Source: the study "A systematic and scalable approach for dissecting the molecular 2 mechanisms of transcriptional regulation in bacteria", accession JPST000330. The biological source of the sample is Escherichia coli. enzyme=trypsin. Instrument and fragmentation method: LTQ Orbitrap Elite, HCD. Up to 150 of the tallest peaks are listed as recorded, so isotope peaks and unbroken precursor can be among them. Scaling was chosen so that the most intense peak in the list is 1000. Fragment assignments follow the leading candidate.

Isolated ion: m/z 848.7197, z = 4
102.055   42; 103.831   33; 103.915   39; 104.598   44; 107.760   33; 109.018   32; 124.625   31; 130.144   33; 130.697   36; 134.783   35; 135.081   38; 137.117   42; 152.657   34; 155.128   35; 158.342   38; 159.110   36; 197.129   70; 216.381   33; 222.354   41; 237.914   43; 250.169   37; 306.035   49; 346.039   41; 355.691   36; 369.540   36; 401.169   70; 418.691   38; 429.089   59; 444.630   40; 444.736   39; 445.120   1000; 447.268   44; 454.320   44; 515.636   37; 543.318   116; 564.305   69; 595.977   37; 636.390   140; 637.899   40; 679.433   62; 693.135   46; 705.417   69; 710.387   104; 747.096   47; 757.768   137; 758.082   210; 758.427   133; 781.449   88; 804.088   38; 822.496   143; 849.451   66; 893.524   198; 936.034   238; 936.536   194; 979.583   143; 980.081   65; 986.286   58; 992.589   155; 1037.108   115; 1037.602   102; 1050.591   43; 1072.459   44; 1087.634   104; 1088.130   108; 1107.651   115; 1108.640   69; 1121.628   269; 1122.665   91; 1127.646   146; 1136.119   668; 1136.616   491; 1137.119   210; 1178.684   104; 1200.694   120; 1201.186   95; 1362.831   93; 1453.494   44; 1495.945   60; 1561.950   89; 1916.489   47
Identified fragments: Imm-E = 102.055 | y1-18 = 137.117 | y1 = 155.128 | internal PTDS = 401.169 | b9^2+ = 447.268 | y5 = 543.318 | b6 = 636.390 | y6 = 679.433 | b7-18 = 705.417 | y22^3+ = 757.768 | y15^2+ = 781.449 | b8 = 822.496 | b9 = 893.524 | y18^2+ = 936.034 | y18^2+ isotope = 936.536 | b10 = 992.589 | y9 = 1050.591 | b11 = 1121.628 | y22^2+ = 1136.119 | y22^2+ isotope = 1136.616 | y22^2+ 2nd isotope = 1137.119 | b12-18 = 1200.694
Call: GK(+8)TDLISVAVEPTDSPVIAQALAGEEIK(+8)PGPHK(+8)
Est. probability: 90%
Mods: a heavy SILAC label on K2, a heavy SILAC label on K28 and a heavy SILAC label on K33
Share of listed intensity explained: 44%
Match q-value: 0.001
Protein match: Cysteine synthase A (cysK, P0ABK6)
Location: 194-226
Measured neutral mass: 3390.850 Da